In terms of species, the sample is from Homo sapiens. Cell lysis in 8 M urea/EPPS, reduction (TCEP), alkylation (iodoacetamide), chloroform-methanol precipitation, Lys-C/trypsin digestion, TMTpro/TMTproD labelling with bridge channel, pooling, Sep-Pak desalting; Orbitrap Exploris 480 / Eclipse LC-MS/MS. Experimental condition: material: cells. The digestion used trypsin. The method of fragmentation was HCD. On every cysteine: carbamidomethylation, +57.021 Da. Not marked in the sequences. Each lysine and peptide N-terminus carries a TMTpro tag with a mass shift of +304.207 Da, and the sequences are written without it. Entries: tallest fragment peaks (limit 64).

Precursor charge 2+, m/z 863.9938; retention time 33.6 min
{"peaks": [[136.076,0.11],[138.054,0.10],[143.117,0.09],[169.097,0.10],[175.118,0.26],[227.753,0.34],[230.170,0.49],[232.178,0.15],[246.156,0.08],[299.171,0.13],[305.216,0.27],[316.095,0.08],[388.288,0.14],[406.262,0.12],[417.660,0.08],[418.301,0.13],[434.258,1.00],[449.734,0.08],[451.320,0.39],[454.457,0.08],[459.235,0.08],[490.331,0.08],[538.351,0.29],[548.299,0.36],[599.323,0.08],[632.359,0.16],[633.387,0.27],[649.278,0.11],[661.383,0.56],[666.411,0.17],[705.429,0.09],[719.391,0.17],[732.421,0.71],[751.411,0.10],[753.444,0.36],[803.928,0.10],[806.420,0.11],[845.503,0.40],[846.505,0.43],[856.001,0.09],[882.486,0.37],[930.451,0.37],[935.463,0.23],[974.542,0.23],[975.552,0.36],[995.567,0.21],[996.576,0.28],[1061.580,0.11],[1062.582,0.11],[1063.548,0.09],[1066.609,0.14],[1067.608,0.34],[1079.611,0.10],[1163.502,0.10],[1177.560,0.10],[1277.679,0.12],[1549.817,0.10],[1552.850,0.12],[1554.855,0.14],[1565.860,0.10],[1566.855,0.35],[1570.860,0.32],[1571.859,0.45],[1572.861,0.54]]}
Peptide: ENLAIESQSK
ID confidence: almost certain
Mods: only the fixed ones | Calculated monoisotopic mass: 1725.9758 Da | Precursor mass error: -1.6 ppm | Intensity explained: 46% | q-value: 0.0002 | Precursor neutral mass: 1725.973 Da | Residues whose order the peaks leave open: none
Ions assigned:
451.320	y1
538.351	y2
666.411	y3
753.444	y4
882.486	y5
995.567	y6
1066.609	y7
434.258	b1
548.299	b2
661.383	b3
732.421	b4
845.503	b5
974.542	b6
1061.580	b7
406.262	a1
633.387	a3
299.171	int NLA
305.216	whole tag
846.505	b5 isotope
1062.582	b7 isotope